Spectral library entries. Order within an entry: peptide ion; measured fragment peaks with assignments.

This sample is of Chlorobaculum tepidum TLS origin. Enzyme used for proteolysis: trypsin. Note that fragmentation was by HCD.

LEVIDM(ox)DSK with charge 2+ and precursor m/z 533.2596
185.128: 14
197.128: 10
201.123: 10
215.139: 32 a2
217.082: 10
226.155: 9
230.113: 23
234.145: 11 y2
239.095: 8
240.098: 16
240.134: 12
243.133: 30 b2
266.161: 11
284.172: 19
288.203: 100
294.646: 9
306.120: 16 y5(2+)
410.725: 28
469.256: 9
469.296: 16
595.252: 11
602.289: 15
611.234: 13 y5
617.341: 27
660.319: 9 y6-64
666.289: 10
673.326: 11
724.318: 21 y6
752.350: 20
764.407: 14
777.316: 37
808.363: 8
817.392: 16
823.387: 25 y7
839.414: 14
863.383: 11
881.392: 22
892.468: 25
952.438: 18 y8
1001.938: 8
Assignment confidence: very high, 99%

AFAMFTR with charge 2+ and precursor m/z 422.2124
187.144: 6
191.118: 92 a2
196.145: 7
199.107: 12
203.085: 6 AM internal
204.134: 9
209.104: 8
215.139: 4
219.113: 29 b2
223.155: 7
227.102: 9
249.123: 9 FT internal
257.160: 7
258.145: 7
259.107: 10
259.140: 10 y2-17
275.171: 15
276.134: 20
276.165: 8 y2
288.202: 5
298.653: 5
304.162: 10
318.672: 11
320.675: 5
340.145: 5
366.177: 5
386.207: 8
387.203: 7
390.199: 7
400.203: 6
406.208: 8 y3-17
439.843: 7
458.237: 6
491.256: 5
503.281: 5
554.276: 31 y4
616.423: 8
625.313: 100 y5
745.465: 11
772.381: 6 y6
Assignment confidence: very high, 99%

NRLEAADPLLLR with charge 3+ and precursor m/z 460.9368
183.149: 24 PL-28 internal
185.092: 19 DP-28 internal
187.071: 8 AD internal
199.180: 28 LL-28 internal
211.143: 19 PL internal
213.086: 19 DP internal
216.097: 10
216.133: 11
227.175: 13 LL internal
234.144: 45
254.124: 10 b2-17
271.151: 9 b2
271.176: 9 y2-17
288.202: 17 y2
306.215: 38 y5(2+)
315.166: 8
318.202: 8
324.227: 10 PLL internal
359.028: 14
401.286: 65 y3
485.282: 11 a4
498.339: 58
513.277: 48 b4
514.370: 54 y4
556.320: 14 a5
565.316: 10
584.314: 53 b5
611.423: 100 y5
627.357: 17 a6
635.398: 17
655.351: 26 b6
693.355: 15
694.358: 47
698.393: 15
706.434: 12
709.387: 18
726.451: 10 y6
770.377: 73 b7
807.441: 27
824.412: 23
Assignment confidence: very high, 99%